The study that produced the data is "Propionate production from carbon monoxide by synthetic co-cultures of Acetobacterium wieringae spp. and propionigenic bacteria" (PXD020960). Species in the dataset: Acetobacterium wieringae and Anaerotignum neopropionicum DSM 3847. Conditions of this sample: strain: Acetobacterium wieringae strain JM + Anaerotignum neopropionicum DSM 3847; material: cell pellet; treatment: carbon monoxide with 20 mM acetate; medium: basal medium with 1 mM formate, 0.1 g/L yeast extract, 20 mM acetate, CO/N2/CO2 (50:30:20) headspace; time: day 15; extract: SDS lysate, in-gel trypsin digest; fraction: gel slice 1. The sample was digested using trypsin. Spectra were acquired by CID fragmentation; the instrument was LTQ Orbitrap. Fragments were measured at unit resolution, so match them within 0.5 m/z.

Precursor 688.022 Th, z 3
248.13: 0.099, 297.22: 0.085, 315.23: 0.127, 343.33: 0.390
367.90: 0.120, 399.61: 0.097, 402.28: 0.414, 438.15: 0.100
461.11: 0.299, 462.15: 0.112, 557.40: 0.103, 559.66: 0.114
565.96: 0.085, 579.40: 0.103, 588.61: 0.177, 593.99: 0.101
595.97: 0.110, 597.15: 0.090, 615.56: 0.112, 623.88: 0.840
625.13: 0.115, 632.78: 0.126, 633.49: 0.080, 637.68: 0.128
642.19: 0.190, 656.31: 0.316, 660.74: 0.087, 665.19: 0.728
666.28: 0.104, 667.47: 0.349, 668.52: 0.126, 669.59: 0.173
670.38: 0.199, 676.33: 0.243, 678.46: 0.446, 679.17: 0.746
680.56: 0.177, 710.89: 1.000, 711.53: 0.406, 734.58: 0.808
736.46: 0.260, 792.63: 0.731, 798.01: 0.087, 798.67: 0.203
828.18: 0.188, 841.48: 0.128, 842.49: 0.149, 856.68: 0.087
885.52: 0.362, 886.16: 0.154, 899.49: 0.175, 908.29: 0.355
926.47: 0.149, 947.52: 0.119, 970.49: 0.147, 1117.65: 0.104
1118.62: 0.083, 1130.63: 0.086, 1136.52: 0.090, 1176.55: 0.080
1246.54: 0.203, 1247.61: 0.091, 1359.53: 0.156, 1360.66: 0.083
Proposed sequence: EYDAYGKPLVQLPADSPAK (99%)
PTMs: none
Formula: C94H144N22O30
Calculated monoisotopic mass: 2061.0419 Da
Explained intensity: 36%
Backbone bonds with an ion: 10 of 18
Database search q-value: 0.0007
Specificity: one end was not made by the enzyme
Interpreted peaks: 297.22 -> y3-18 | 315.23 -> y3 | 343.33 -> y7^2 | 402.28 -> y4 | 588.61 -> y6 | 623.88 -> b11-18^2 | 632.78 -> b11^2 | 642.19 -> b5 | 680.56 -> b12-18^2 | 710.89 -> y14^2 | 792.63 -> y15^2 | 798.67 -> y8 | 828.18 -> y16^2 | 885.52 -> y17^2 | 926.47 -> y9 | 1136.52 -> b10